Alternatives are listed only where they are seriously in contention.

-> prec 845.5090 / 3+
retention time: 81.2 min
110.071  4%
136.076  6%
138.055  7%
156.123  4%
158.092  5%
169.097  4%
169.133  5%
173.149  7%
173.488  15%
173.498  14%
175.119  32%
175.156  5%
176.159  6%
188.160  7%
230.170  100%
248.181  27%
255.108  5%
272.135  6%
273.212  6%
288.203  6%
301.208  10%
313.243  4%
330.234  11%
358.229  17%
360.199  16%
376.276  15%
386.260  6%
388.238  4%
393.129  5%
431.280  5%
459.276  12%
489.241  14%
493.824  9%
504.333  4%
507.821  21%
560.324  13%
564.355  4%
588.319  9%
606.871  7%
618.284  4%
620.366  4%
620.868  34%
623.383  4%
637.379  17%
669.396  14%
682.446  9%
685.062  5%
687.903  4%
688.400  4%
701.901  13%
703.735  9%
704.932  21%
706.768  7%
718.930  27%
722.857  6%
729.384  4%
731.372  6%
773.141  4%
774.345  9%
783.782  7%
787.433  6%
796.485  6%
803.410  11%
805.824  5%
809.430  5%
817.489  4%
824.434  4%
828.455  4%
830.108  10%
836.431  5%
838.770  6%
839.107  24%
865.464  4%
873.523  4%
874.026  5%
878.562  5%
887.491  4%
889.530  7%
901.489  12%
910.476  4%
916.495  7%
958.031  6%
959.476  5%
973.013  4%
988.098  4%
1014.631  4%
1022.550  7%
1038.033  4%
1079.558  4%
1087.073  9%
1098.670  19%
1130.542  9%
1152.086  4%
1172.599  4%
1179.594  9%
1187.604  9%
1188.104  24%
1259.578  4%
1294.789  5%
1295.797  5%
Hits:
1. (tmt)-ASATPK(tmt)PEPVPVQK(tmt)PTVT - 0.85
Precursor error: -1.4 ppm; Cleavages seen: 8 of 17; Species: Sus scrofa; Order not shown by the fragments: P5-K6, P7-E8, P11-T18
Interpreted peaks: tag ion = 230.170 | a1 = 273.212 | b1 = 301.208 | b2 = 388.238 | a3 = 431.280 | b3 = 459.276 | b6++ = 507.821 | b4 = 560.324 | b8++ = 620.868 | b9++ = 669.396 | b10++ = 718.930 | y14++ = 988.098 | b6 = 1014.631 | y8 = 1098.670 | y10 = 1294.789 | y10 M+1 = 1295.797

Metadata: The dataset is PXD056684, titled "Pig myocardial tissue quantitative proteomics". The sample under study is from Sus scrofa domesticus. Sample details: strain: Large White; material: myocardial tissue. Cleaved with trypsin. MS instrument: Orbitrap Fusion | fragmentation: HCD.